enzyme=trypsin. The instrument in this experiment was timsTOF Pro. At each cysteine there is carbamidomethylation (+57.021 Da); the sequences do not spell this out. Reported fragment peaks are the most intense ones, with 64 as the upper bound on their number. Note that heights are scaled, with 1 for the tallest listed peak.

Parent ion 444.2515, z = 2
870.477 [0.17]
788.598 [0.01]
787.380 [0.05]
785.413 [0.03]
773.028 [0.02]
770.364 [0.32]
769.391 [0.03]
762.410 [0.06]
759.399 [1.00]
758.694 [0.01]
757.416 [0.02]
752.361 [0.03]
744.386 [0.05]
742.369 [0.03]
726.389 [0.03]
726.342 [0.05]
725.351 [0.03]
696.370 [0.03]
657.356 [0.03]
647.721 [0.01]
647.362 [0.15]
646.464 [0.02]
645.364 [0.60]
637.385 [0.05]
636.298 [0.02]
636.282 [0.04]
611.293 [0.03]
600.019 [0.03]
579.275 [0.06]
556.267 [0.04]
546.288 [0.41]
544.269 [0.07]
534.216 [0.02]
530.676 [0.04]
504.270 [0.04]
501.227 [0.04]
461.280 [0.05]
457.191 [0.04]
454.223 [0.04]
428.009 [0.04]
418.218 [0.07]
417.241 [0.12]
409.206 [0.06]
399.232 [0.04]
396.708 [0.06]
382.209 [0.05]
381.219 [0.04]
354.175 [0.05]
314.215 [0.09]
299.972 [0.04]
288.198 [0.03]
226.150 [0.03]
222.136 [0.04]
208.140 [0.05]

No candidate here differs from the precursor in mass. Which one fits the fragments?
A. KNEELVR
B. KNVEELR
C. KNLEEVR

Option B: KNVEELR.

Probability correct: 98%
Explained peaks:
288.198  y2
314.215  a3
399.232  y3-H2O
417.241  y3
454.223  b4-NH3
546.288  y4
645.364  y5
742.369  y6-NH3
759.399  y6